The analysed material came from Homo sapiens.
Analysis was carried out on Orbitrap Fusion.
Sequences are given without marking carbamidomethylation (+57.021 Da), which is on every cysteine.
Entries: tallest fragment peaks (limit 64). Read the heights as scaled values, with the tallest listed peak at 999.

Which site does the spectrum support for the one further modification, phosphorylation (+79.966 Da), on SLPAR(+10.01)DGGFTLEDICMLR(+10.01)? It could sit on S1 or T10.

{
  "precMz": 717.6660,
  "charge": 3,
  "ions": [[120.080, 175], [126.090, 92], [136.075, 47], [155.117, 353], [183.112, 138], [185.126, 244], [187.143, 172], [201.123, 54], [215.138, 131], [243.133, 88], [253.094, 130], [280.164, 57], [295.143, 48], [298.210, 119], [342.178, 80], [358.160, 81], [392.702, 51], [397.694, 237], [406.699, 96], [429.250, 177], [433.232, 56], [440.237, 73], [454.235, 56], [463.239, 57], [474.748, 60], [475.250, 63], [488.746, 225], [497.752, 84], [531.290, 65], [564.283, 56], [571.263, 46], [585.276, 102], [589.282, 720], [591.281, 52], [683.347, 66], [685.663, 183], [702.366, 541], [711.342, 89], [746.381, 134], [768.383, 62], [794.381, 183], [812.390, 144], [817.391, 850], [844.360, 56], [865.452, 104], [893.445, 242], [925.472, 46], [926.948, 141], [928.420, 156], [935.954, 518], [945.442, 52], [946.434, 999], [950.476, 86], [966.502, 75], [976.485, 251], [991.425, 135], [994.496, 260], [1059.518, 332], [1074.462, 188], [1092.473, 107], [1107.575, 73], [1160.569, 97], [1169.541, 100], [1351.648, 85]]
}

Take y16^2 at 935.954, b9 at 991.425 and y9 at 1160.569: this evidence fits S1 and not T10. Modification site S1, peptide S(+79.97)LPAR(+10.01)DGGFTLEDICMLR(+10.01).

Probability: 0.99
Peak identities: 946.434 y7, 817.391 y6, 589.282 y4, 702.366 y5, 935.954 y16^2, 1059.518 y8, 994.496 b10-H3PO4, 185.126 y1, 893.445 b9-H3PO4, 1074.462 b10-H2O, 429.250 y3, 120.080 immonium F, 187.143 internal-TL-CO, 928.420 y7-H2O, 926.948 y16-H2O^2, 183.112 b2-H3PO4, 991.425 b9, 746.381 b8-H3PO4, 215.138 internal-TL, 253.094 a2, 298.210 y2, 1092.473 b10, 1160.569 y9, 711.342 y12^2, 243.133 internal-LE, 1351.648 b13-H3PO4, 497.752 b10-H3PO4^2, 358.160 internal-LED, 1107.575 b11-H3PO4, 280.164 b3-H3PO4, 564.283 internal-PAR(+10.01)DGG, 844.360 b8, 295.143 y4^2, 571.263 y4-H2O